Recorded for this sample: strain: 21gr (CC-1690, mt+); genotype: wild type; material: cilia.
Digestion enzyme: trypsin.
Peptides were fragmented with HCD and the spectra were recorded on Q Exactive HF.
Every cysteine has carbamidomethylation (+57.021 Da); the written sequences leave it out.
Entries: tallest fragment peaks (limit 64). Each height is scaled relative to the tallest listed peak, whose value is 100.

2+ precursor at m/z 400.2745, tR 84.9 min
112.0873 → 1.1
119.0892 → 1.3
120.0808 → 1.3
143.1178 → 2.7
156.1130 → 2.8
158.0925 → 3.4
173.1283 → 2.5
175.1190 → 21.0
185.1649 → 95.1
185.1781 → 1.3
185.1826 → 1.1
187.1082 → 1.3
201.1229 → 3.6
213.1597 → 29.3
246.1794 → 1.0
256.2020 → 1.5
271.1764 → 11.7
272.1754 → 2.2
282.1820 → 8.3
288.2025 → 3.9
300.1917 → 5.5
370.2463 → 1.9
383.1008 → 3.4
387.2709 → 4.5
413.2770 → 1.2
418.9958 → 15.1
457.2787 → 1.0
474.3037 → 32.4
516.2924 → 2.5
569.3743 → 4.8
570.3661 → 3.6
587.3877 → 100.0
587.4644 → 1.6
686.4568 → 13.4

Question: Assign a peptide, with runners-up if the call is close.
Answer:
1. LVLSVLR - 0.99

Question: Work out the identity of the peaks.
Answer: y5 587.3877; a2 185.1649; y4 474.3037; b2 213.1597; y1 175.1190; y6 686.4568; y2-NH3 271.1764; internal VLS-H2O 282.1820; internal VLS 300.1917; y5-H2O 569.3743; y3 387.2709; y2 288.2025; y5-NH3 570.3661; internal LS 201.1229; y1-NH3 158.0925; internal LS-CO 173.1283; y3-NH3 370.2463; internal SV 187.1082; b4 413.2770; immonium R-NH3 112.0873; y4-NH3 457.2787

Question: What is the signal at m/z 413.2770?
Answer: The ion observed at m/z 413.2770 is b4. It represents the first 4 residues (LVLS), charge 1+.

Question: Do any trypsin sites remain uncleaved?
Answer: Zero missed sites.

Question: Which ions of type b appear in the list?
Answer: b2 and b4.

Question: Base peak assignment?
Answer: m/z: 587.3877 | Ion: y5 | Description: the last 5 residues (LSVLR), charge 1+